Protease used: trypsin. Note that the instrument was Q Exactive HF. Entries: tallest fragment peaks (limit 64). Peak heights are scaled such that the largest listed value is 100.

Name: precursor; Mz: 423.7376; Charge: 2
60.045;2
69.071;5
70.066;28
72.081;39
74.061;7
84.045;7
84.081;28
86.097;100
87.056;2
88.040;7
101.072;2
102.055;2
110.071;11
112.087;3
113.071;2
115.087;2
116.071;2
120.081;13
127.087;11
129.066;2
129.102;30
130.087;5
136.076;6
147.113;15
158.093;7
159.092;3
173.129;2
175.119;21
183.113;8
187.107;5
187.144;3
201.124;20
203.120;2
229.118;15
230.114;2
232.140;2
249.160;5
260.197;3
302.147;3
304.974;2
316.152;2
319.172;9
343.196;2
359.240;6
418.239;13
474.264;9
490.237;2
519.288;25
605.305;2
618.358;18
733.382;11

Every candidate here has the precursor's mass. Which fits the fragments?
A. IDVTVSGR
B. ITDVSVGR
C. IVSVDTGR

Candidate A. Matching b and y ions: 8 for A, 4 for B and 3 for C.

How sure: confident, 99%
What each peak is:
  175.12 y1
  232.14 y2
  319.17 y3
  418.24 y4
  519.29 y5
  618.36 y6
  733.38 y7
  229.12 b2
  158.09 y1-NH3
  302.15 y3-NH3
  201.12 a2
  187.11 int(VS)
  316.15 int(DVT)
  60.05 immonium S
  72.08 immonium V
  74.06 immonium T
  86.10 immonium L/I
  88.04 immonium D
  112.09 immonium R-NH3